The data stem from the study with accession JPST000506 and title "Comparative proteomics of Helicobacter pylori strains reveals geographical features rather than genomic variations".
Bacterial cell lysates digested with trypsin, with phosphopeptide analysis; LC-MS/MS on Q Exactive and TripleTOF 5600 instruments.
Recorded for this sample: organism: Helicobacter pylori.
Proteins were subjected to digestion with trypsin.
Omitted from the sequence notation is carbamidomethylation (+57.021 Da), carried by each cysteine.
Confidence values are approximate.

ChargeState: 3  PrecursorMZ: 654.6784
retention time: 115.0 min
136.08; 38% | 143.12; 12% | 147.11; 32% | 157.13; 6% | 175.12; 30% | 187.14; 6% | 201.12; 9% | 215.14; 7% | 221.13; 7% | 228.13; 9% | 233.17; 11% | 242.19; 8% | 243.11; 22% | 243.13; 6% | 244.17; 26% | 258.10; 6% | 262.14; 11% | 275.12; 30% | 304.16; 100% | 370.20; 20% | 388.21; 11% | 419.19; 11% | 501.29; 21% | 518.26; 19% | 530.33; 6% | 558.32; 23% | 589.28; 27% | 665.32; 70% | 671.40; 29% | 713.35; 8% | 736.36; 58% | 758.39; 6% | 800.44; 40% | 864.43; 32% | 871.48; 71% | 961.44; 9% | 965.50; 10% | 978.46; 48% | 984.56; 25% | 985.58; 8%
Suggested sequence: HHLIGLEAINQAFVDER
Reliability: secure
Calculated monoisotopic mass: 1961.0119 Da | Intensity explained: 75% | Bond coverage: 15 of 16 | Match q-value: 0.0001 | From protein: Enolase (eno, P48285) | Precursor neutral mass: 1961.013 Da
Fragment annotation: 175.12 y1 | 304.16 y2 | 419.19 y3 | 518.26 y4 | 665.32 y5 | 736.36 y6 | 864.43 y7 | 978.46 y8 | 275.12 b2 | 388.21 b3 | 501.29 b4 | 558.32 b5 | 671.40 b6 | 800.44 b7 | 871.48 b8 | 984.56 b9 | 961.44 y8-NH3 | 370.20 b3-H2O | 215.14 int. LE-CO | 228.13 int. IN | 243.11 int. NQ | 243.13 int. LE